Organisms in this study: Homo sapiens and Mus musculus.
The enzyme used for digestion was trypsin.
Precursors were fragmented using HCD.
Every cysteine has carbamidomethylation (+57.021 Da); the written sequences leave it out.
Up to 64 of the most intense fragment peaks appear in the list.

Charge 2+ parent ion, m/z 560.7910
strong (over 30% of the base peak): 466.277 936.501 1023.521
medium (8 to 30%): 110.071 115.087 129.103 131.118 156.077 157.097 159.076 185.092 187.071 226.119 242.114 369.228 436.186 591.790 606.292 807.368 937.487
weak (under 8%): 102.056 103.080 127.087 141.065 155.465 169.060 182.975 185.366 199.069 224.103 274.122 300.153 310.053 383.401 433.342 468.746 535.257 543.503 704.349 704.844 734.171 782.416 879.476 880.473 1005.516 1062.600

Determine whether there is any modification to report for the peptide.
None.

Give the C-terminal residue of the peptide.
Arginine (R)

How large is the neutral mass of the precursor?
Computed: 1119.567 Da. Method: (m/z − 1.00728) × 2.

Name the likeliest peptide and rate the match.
{"PSGPSTQPPPR": "secure, 99%"}

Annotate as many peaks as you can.
466.277 -> y4 | 1023.521 -> y10 | 157.097 -> a2 | 185.092 -> b2 | 369.228 -> y3 | 242.114 -> b3 | 226.119 -> QP internal | 782.416 -> y7 | 224.103 -> b3-H2O | 1005.516 -> y10-H2O | 879.476 -> y8 | 468.746 -> y9^2+

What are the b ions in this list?
b2 and b3.